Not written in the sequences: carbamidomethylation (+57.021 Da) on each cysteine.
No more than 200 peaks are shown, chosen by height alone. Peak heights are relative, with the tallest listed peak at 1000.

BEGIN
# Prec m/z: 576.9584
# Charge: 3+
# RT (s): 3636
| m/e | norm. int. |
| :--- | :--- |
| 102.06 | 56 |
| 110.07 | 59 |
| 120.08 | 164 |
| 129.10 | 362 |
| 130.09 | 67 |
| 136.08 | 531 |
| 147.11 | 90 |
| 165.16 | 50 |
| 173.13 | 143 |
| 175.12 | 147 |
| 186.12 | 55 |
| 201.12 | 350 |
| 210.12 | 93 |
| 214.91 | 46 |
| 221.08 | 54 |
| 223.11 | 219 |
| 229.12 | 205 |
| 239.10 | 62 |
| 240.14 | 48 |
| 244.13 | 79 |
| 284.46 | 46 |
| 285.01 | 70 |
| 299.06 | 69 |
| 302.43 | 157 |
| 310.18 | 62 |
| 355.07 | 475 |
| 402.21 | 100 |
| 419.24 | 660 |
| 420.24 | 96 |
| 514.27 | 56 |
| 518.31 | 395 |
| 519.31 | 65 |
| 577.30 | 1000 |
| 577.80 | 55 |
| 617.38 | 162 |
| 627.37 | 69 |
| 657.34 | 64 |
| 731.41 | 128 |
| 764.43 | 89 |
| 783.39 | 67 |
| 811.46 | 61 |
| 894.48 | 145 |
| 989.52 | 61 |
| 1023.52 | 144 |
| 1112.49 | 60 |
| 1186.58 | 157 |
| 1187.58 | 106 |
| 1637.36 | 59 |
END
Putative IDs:
1) VEADKYEYNVVPFR - 0.99
Modified residues: none | Monoisotopic mass: 1727.8519 Da | Precursor error: +0.9 ppm | Matched intensity: 51% | Protein match: Cartilage intermediate layer protein 2 (CILP2, Q8IUL8) | Protein positions: 902-915
Assigned peaks:
ion	m/z
imm E	102.06
imm F	120.08
imm Y	136.08
y1	175.12
a2	201.12
y3^2	210.12
b2	229.12
internal DK	244.13
y3-NH3	402.21
y3	419.24
y3 iso1	420.24
y4	518.31
y4 iso1	519.31
y5	617.38
y6	731.41
y7	894.48
y8	1023.52
b9	1112.49
y9	1186.58
y9 iso1	1187.58

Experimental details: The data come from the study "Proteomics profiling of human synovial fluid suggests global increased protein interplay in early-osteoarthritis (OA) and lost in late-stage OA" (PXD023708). The material is from Homo sapiens. The study profiles the synovial fluid proteome of patients with late-stage knee osteoarthritis (arthroplasty), early knee osteoarthritis (arthroscopy for degenerative meniscal tear) and deceased controls without knee osteoarthritis. It examines differential expression and protein co-expression across the groups. Samples were measured mainly by data-independent acquisition, with some data-dependent runs. Conditions of this sample: material: synovial fluid; clinical group: knee osteoarthritis. The proteins were cleaved with trypsin. Instrument = Q Exactive HF-X; fragmentation = HCD.